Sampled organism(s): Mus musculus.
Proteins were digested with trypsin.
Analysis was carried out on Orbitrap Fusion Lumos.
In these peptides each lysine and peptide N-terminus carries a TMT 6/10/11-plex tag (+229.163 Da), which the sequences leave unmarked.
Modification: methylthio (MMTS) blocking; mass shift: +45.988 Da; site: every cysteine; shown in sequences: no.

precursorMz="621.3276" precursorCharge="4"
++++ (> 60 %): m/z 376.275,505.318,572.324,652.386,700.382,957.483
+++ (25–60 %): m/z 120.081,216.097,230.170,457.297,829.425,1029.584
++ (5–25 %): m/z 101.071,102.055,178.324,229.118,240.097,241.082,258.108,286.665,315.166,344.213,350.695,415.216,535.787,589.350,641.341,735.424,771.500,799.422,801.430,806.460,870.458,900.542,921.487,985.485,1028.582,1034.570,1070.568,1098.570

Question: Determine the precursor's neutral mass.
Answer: In daltons, 2481.281, from (m/z − 1.00728) × 4.

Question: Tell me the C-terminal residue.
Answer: Lysine (K).

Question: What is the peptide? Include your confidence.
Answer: NLDQEQLSQVLDAM[Oxidation]FEK (prob. 0.99)

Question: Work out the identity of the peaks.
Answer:
y1 +K: 376.275
y2 +E: 505.318
y3 +F: 652.386
y4 +M[Oxidation]: 799.422
y5 +A: 870.458
y6 +D: 985.485
y7 +L: 1098.570
b1 +N: 344.213
b2 +L: 457.297
b3 +D: 572.324
b4 +Q: 700.382
b5 +E: 829.425
b6 +Q: 957.483
b7 +L: 1070.568
y4-64: 735.424
y5-64: 806.460
y6-64: 921.487
y7-64: 1034.570
a5: 801.430
internal SQ: 216.097
internal LD: 229.118
internal QE-18: 240.097
internal QE: 258.108
internal SQV: 315.166
Imm-Q: 101.071
Imm-E: 102.055
Imm-F: 120.081
intact tag: 230.170

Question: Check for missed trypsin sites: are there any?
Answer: No missed cleavages.

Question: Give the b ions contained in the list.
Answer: b1, b2, b3, b4, b5, b6 and b7.